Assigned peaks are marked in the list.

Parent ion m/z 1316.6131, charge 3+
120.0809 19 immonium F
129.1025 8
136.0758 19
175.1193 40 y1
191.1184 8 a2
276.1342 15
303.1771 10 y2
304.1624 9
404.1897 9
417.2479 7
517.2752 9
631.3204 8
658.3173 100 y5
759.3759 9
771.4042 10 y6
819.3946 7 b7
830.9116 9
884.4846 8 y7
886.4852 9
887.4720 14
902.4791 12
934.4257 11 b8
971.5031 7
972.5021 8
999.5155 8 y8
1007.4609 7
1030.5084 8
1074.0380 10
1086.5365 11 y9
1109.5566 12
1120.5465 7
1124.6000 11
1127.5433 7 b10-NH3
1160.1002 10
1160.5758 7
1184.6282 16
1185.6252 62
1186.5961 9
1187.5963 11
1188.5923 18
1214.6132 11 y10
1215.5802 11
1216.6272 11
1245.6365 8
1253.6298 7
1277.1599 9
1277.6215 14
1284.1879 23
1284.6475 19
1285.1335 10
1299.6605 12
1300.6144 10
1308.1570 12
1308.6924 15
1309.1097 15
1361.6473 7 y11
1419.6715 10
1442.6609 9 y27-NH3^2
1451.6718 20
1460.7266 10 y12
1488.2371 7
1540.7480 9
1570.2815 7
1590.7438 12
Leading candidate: AFEETQIDIPGGGSHGGSTMSLWEVM[+15.9949]QSDLIPEEQR (confidence 0.90)
Modified residues: oxidation on M26 | Theoretical neutral mass: 3946.7989 Da | Matched intensity: 32% | Cleavages seen: 12 of 35 | Neutral mass: 3946.817 Da | Order taken from the database: A1-I7, I9-E24, P32-E34

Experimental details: The sample under study is from Homo sapiens. Recorded for this sample: material: integrin adhesion complexes from keratinocytes; time: 72 h culture; extract: DTBP-crosslinked integrin adhesion complex isolation, in-gel trypsin digestion. Digestion enzyme: trypsin. Analysis was carried out on Q Exactive HF.